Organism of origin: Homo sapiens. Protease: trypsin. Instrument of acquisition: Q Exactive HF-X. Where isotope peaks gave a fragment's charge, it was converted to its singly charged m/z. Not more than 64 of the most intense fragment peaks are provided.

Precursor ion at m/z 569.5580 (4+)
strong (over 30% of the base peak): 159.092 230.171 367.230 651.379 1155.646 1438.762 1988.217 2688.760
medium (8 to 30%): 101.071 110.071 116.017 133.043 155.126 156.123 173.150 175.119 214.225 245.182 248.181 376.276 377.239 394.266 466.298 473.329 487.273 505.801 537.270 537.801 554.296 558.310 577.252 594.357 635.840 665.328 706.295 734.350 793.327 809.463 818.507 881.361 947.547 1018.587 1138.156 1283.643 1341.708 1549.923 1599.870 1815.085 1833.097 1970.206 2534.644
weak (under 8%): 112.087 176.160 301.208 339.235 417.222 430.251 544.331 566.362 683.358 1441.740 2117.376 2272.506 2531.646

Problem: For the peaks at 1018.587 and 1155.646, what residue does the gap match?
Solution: Observed difference: 137.059. Matching residue: histidine (H). Residue mass: 137.059.

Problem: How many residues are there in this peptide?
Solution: The peptide is 16 residues long.

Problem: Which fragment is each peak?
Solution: 175.12 is y1 +R | 818.51 is y5 | 947.55 is y6 +E | 1018.59 is y7 +A | 1155.65 is y8 +H | 635.84 is y9++ +D | 1341.71 is y10 +A | 1438.76 is y11 +P | 367.23 is b1 +(tmt)-H | 466.30 is b2 +V | 594.36 is b3 +Q | 651.38 is b4 +G | 339.24 is a1 | 566.36 is a3 | 101.07 is Q immonium | 110.07 is H immonium | 112.09 is R-NH3 immonium | 159.09 is W immonium | 230.17 is intact tag

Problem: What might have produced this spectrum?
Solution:
1) (tmt)-HVQGWPADHAEK(tmt)QASR - 0.99

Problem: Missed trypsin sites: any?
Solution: 1 (after K12).

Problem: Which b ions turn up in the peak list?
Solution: b1, b2, b3 and b4.

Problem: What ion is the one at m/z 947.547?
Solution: m/z 947.547 is due to y6, that is, the last 6 residues (EKQASR), charge 1+.